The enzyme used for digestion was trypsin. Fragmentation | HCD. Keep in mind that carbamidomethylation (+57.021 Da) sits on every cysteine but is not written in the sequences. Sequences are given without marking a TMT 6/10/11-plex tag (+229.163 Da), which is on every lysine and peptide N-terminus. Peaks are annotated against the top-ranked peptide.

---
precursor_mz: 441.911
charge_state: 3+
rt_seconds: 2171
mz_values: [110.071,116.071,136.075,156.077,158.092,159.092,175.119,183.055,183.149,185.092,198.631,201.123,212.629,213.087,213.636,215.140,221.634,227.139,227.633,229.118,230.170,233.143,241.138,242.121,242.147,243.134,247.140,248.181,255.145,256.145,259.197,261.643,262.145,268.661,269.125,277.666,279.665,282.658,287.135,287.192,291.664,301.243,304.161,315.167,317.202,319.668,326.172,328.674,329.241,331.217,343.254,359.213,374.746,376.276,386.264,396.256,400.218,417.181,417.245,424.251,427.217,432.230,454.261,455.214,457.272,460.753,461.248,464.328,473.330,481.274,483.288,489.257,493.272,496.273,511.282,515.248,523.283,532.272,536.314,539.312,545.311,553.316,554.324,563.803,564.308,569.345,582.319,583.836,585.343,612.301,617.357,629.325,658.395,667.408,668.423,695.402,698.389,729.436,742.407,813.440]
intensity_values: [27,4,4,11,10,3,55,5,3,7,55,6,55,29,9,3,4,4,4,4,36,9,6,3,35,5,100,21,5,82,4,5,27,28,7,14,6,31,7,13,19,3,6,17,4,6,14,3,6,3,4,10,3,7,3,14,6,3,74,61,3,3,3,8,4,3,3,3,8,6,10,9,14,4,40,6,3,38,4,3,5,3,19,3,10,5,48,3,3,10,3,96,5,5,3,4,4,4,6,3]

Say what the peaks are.
175.119 → y1 +R
304.161 → y2 +E
417.245 → y3 +L
532.272 → y4 +D
629.325 → y5 +P
315.167 → y5++
742.407 → y6 +L
813.440 → y7 +A
287.192 → b1 +G
424.251 → b2 +H
212.629 → b2++
511.282 → b3 +S
256.145 → b3++
582.319 → b4 +A
291.664 → b4++
695.402 → b5 +L
158.092 → y1-NH3
287.135 → y2-NH3
400.218 → y3-NH3
515.248 → y4-NH3
612.301 → y5-NH3
493.272 → b3-H2O
247.140 → b3-H2O++
564.308 → b4-H2O
282.658 → b4-H2O++
259.197 → a1
396.256 → a2
483.288 → a3
554.324 → a4
667.408 → a5
185.092 → internal PD-CO
201.123 → internal DL-CO
213.087 → internal PD
215.140 → internal LE-CO
229.118 → internal DL
243.134 → internal LE
326.172 → internal LPD
455.214 → internal PDLE
110.071 → immonium H
230.170 → intact tag

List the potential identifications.
GHSALPDLER (0.99)

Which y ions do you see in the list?
y1, y2, y3, y4, y5, y6 and y7.